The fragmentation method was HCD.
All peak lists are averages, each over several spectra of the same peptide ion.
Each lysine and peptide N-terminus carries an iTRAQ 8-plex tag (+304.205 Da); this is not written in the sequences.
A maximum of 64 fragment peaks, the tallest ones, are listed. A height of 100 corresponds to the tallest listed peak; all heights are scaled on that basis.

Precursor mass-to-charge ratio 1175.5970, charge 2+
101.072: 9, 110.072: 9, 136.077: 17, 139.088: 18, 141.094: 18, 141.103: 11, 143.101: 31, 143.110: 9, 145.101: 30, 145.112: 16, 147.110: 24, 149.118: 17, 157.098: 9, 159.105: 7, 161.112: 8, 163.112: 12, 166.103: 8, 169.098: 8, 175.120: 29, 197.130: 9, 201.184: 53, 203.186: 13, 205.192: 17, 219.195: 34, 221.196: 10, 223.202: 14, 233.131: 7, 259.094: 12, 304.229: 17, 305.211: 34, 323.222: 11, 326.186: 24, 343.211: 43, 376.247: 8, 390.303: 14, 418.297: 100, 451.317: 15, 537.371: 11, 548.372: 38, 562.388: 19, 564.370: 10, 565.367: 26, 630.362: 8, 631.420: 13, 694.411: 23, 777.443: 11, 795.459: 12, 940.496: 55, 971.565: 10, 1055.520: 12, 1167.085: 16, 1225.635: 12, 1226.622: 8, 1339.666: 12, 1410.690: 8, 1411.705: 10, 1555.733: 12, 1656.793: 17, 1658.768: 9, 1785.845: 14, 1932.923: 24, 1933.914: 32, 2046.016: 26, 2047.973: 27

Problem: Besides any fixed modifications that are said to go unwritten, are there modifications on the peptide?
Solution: No, none to report.

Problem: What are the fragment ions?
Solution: 175.12 y1, 343.21 y3, 630.36 y6, 777.44 y7, 940.50 y8, 1055.52 y9, 1225.64 y11, 1339.67 y12, 1555.73 y14, 1656.79 y15, 1785.85 y16, 1932.92 y17, 418.30 b1, 565.37 b2, 694.41 b3, 795.46 b4, 1410.69 b10, 326.19 y3-17, 390.30 a1, 537.37 a2, 1167.09 prec-17(2+), 141.10 int PA-28, 169.10 int PA, 197.13 int VP, 136.08 imm(Y), 305.21 tag ion, 1226.62 y11 13C, 1411.71 b10 13C, 1933.91 y17 13C

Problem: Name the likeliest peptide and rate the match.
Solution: LFETSENGLDYFTSVPAR, probability 0.99

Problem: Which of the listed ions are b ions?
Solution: b1, b2, b3, b4 and b10.

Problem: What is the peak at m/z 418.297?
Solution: The ion b1 accounts for m/z 418.297: the first residue (L), charge 1+.

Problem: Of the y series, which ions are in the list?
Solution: y1, y3, y6, y7, y8, y9, y11, y12, y14, y15, y16 and y17.